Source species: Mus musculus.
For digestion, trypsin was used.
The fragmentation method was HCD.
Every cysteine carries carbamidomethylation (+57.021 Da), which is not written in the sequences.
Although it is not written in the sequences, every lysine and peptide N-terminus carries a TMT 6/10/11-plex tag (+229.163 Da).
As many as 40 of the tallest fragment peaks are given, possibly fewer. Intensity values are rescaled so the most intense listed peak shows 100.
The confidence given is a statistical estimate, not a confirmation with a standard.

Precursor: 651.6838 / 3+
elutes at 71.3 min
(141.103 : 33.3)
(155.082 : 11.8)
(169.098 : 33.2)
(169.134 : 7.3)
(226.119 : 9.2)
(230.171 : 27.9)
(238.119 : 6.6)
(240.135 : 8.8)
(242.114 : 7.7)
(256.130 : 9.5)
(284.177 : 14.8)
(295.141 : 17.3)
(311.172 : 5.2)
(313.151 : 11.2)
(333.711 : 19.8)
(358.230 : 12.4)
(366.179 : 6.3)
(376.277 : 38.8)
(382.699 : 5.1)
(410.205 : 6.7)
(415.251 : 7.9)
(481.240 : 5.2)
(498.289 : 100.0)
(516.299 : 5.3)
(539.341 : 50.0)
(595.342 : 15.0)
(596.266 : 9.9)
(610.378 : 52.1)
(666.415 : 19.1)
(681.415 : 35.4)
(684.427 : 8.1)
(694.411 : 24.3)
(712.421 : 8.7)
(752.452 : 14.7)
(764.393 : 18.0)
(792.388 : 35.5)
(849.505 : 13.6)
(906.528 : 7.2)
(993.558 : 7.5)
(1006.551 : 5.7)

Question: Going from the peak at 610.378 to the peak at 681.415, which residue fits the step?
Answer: Delta = 71.037; match: alanine (A) (residue mass 71.037).

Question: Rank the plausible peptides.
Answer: QGT(ph)PVPASGPAAAYK - confident, 99%

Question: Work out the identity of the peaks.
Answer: b3-H3PO4 = 498.289, y3 = 610.378, y2 = 539.341, y1 = 376.277, b5 = 792.388, y4 = 681.415, int. PA-CO = 141.103, int. PA = 169.098, tag ion = 230.171, b5-H3PO4 = 694.411, a5 = 764.393, b4-H3PO4 = 595.342, y5 = 752.452, y6 = 849.505, b1 = 358.230, int. GP = 155.082, int. PASG = 313.151, b3 = 596.266, int. PAS = 256.130, int. GPA = 226.119, int. PAA = 240.135, b2 = 415.251, int. SGP = 242.114, y8 = 993.558, y7 = 906.528, int. PASGP = 410.205, int. PAS-H2O = 238.119, b9-H3PO4 = 1006.551, int. PAAA = 311.172, int. PASGPA = 481.240

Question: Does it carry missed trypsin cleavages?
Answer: Count: 0.

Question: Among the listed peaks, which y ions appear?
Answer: y1, y2, y3, y4, y5, y6, y7 and y8.

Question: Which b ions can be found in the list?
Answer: b1, b2, b3 and b5.

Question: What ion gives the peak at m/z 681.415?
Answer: That's y4 at m/z 681.415, in other words the last 4 residues (AAYK), charge 1+.